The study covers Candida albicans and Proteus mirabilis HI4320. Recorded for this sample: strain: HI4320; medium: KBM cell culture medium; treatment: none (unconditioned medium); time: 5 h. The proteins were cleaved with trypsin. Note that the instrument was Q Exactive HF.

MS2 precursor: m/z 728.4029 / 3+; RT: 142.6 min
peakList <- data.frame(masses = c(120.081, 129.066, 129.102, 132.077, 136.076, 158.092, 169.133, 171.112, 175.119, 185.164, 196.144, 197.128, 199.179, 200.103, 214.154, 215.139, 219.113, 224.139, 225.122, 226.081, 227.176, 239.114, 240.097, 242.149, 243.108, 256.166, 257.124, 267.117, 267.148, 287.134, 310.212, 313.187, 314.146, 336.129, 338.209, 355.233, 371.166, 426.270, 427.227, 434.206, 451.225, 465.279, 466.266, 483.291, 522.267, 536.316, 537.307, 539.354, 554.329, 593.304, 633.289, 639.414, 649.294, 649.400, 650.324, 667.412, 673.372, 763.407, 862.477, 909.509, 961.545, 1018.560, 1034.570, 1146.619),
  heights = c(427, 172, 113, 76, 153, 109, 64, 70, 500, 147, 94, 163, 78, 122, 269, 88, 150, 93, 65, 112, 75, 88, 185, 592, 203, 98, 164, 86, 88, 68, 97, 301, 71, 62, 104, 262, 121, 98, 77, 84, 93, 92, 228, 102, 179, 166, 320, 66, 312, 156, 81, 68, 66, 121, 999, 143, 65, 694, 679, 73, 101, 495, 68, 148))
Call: QLIQAINQQQGVVLGAAFER (very high)
Modified residues: none
Formula: C96H159N29O29
Monoisotopic mass: 2182.1859 Da
Precursor error: +0.5 ppm
Source protein: 4-hydroxy-tetrahydrodipicolinate reductase (dapB, B4F2T9)
Location: 20-39
Species: Proteus mirabilis
Measured neutral mass: 2182.187 Da
Annotation:
* 120.081 = Imm-F
* 129.066 = internal GA
* 158.092 = y(1)-NH3
* 171.112 = internal LG
* 175.119 = y(1)
* 199.179 = internal LI-CO
* 200.103 = internal QA
* 214.154 = a(2)
* 219.113 = internal AF
* 224.139 = b(2)-H2O
* 225.122 = b(2)-NH3
* 227.176 = internal LI
* 242.149 = b(2)
* 243.108 = internal NQ
* 256.166 = internal GVV
* 257.124 = internal QQ
* 287.134 = y(2)-NH3
* 313.187 = internal IQA
* 314.146 = internal QQG
* 338.209 = b(3)-NH3
* 355.233 = b(3)
* 371.166 = internal NQQ
* 426.270 = internal LIQA
* 427.227 = internal QAIN
* 434.206 = y(3)-NH3
* 451.225 = y(3)
* 465.279 = b(4)-H2O
* 466.266 = b(4)-NH3
* 483.291 = b(4)
* 522.267 = y(4)
* 536.316 = b(5)-H2O
* 537.307 = b(5)-NH3
* 554.329 = b(5)
* 593.304 = y(5)
* 639.414 = a(6)
* 649.400 = b(6)-H2O
* 650.324 = y(6)
* 667.412 = b(6)
* 763.407 = y(7)
* 862.477 = y(8)
* 909.509 = b(8)
* 961.545 = y(9)
* 1018.560 = y(10)
* 1146.619 = y(11)